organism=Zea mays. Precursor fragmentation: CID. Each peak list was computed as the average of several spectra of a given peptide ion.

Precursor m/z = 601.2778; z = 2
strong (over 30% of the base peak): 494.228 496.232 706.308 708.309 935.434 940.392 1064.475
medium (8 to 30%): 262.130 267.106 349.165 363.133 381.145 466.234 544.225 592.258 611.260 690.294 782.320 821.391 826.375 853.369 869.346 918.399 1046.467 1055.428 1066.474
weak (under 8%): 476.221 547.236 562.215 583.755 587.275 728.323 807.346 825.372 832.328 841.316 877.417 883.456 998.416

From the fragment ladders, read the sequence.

Precursor m/z 601.2778 at 2+ works out to 1200.541 Da neutral mass.

Starting from water plus a proton (19.018), the y series reads from the C-terminus:
y 349.165: +330.147 = an unassigned stretch
y 496.232: +147.067 = F
y 611.260: +115.028 = D
y 708.309: +97.049 = P
y 821.391: +113.082 = L/I
y 935.434: +114.043 = N
y 1064.475: +129.041 = E
What is left from the last y ion to MH+: 137.07 = H

b ladder from the N-terminus, baseline proton = 1.007:
b2 267.106: +266.099 = a gap that could be E + H
b3 381.145: +114.039 = N
b4 494.228: +113.083 = L/I
b6 706.308: +212.080 = a gap that could be D + P
b7 853.369: +147.061 = F
b8 940.392: +87.023 = S
b9 1055.428: +115.036 = D
The gap from the last b ion to the whole peptide (MH+, less water) is 128.11, which corresponds to K

With a calculated mass of 1200.541 Da, HENLPDFSDK is the matched peptide. The ladders do not distinguish L from I.

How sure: almost certain
Peak assignments:
y(6)	708.309
b(6)	706.308
y(8)	935.434
b(4)	494.228
y(4)	496.232
b(8)	940.392
y(9)	1064.475
prec-H2O++	592.258
y(3)	349.165
b(7)	853.369
y(7)	821.391
a(4)	466.234
b(2)	267.106
b(3)	381.145
b(3)-H2O	363.133
b(9)	1055.428
y(6)-H2O	690.294
y(5)	611.260
y(9)-H2O	1046.467
y(8)-NH3	918.399
a(7)	825.372
b(4)-H2O	476.221